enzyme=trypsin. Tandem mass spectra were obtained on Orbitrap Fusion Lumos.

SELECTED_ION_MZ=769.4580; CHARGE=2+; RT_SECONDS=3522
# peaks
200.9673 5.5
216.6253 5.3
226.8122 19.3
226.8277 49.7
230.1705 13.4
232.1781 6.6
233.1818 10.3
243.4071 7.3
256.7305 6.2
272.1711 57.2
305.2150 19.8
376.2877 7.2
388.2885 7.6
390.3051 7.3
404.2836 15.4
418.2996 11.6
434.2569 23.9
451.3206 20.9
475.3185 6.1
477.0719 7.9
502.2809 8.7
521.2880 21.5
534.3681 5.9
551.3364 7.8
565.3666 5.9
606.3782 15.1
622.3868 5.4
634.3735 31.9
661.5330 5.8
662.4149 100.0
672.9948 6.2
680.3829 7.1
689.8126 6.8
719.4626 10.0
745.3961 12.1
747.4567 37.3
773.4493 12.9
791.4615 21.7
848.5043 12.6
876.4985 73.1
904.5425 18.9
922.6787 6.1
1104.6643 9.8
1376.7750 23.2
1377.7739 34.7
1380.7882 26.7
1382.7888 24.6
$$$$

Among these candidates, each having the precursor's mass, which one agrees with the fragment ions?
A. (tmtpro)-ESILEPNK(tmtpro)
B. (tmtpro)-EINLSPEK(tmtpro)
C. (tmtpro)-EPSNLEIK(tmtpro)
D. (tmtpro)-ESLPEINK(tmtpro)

A

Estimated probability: 99%
Peak assignments: 451.3206 [y1], 565.3666 [y2], 662.4149 [y3], 791.4615 [y4], 904.5425 [y5], 1104.6643 [y7], 434.2569 [b1], 521.2880 [b2], 634.3735 [b3], 747.4567 [b4], 876.4985 [b5], 773.4493 [y4-H2O], 606.3782 [a3], 719.4626 [a4], 848.5043 [a5], 305.2150 [cleaved tag]